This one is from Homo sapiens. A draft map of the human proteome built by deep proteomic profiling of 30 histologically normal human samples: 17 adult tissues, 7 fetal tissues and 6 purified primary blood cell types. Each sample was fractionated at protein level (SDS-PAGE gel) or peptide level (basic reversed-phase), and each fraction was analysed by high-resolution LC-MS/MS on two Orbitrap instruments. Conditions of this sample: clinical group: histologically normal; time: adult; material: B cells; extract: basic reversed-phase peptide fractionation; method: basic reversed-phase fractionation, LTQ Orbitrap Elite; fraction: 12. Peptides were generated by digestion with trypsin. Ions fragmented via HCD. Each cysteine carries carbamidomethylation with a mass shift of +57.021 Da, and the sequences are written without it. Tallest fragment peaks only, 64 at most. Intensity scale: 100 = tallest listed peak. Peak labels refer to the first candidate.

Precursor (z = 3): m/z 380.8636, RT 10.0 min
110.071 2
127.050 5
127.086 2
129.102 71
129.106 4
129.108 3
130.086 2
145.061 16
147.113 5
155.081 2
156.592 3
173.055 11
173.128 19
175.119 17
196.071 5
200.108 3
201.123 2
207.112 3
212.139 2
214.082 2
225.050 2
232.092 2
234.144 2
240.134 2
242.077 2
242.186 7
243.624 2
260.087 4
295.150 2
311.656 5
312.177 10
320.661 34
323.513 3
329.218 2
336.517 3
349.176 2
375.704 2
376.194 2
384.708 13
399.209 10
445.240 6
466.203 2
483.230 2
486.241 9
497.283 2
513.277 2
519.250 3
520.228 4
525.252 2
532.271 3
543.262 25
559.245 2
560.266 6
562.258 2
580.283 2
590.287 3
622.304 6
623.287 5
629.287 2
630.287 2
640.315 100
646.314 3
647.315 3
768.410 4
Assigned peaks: y1 +R at 175.119; y2 +H at 312.177; y2(2+) at 156.592; y3 +S at 399.209; y3(2+) at 200.108; y4 +S at 486.241; y4(2+) at 243.624; y5 +G at 543.262; y6 +P at 640.315; y6(2+) at 320.661; y7 +K at 768.410; y7(2+) at 384.708; y9(3+) +SL at 323.513; y10(2+) +G at 513.277; b2 +N[+0.9840]G at 173.055; b3 +S at 260.087; y2-NH3 at 295.150; y5-H2O at 525.252; y6-H2O at 622.304; y6-NH3 at 623.287; y6-H2O(2+) at 311.656; y7-H2O(2+) at 375.704; y7-NH3(2+) at 376.194; b3-H2O at 242.077; a2 at 145.061; a3 at 232.092; int(PG-CO) at 127.086; int(PG) at 155.081; int(SL-CO) at 173.128; int(SL) at 201.123; int(LK) at 242.186; int(SLK) at 329.218; int(PGSSH) at 466.203; H immonium at 110.071
Shortlist:
* N[+0.9840]GSLKPGSSHR (very high, 99%)
Modifications: deamidation on N1 | Theoretical neutral mass: 1139.5683 Da | Matched intensity: 68% | Backbone bonds with an ion: 10 of 10 | Protein: Tyrosine-protein kinase BTK (BTK, Q06187) | Protein positions: 172-182 | Residues whose order the peaks leave open: none